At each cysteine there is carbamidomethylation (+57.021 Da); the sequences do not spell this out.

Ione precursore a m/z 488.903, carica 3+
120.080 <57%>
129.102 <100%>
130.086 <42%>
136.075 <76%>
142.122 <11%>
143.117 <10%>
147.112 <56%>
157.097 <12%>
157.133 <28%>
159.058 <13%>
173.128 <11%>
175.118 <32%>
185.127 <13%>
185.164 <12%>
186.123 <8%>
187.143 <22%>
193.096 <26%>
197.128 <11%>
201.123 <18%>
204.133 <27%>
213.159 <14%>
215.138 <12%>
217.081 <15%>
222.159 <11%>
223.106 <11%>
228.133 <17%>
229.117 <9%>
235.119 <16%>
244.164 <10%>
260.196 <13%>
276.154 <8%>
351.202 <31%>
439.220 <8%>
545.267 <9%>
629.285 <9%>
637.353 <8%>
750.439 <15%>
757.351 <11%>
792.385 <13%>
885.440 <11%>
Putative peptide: ITDSYKQYDFGK, 99%
PTMs: none | Formula: C67H97N15O22 | Bond coverage: 7 of 11 | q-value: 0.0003 | Observed mass: 1463.687 Da | Residues whose order the peaks leave open: I1-T2, D3-Y5, Y8-D9
Assignments:
y1: 147.11
y2: 204.13
y3: 351.20
y5: 629.29
y6: 757.35
y7: 885.44
b2: 215.14
y1-H2O: 129.10
y1-NH3: 130.09
y2-H2O: 186.12
b2-H2O: 197.13
a2: 187.14
internal TD: 217.08
imm F: 120.08
imm Y: 136.08

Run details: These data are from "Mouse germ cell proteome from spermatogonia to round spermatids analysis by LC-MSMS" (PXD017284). Sample species: Mus musculus. The sample: material: male germ cells; fraction: fraction 2. Cleaved with trypsin. The instrument was Q Exactive HF, and the fragmentation method was HCD.